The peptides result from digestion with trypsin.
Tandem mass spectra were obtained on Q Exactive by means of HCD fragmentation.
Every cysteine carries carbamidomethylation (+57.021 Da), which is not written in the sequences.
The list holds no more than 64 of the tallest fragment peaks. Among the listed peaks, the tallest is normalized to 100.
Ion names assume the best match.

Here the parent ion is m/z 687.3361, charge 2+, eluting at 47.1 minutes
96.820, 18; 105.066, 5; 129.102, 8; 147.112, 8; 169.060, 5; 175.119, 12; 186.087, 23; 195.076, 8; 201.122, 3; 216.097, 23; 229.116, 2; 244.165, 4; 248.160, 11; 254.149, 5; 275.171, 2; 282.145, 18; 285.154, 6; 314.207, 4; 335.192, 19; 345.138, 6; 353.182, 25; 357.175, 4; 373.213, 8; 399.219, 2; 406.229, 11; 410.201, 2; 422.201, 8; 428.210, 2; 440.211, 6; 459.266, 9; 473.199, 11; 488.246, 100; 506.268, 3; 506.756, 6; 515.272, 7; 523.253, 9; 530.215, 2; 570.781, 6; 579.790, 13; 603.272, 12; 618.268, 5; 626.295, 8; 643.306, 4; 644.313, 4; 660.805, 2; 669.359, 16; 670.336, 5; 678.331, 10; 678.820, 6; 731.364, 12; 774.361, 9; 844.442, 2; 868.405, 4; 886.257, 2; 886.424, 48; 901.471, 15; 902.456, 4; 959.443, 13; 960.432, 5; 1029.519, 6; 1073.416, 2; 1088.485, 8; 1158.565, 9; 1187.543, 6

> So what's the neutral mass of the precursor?
From (m/z − 1.00728) × 2 we get 1372.658 Da.

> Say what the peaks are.
mz,ion
175.12,y1
488.25,y4
603.27,y5
731.36,y6
844.44,y7
901.47,y8
1029.52,y9
515.27,y9(2+)
1158.57,y10
579.79,y10(2+)
216.10,b2
345.14,b3
473.20,b4
530.22,b5
643.31,b6
886.42,b8
506.27,y9-18(2+)
506.76,y9-17(2+)
570.78,y10-18(2+)
868.41,b8-18
678.33,parent-18(2+)
678.82,parent-17(2+)
186.09,int(QG)
428.21,int(EQGL)

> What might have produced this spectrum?
SQEQGLKDPSER [99%]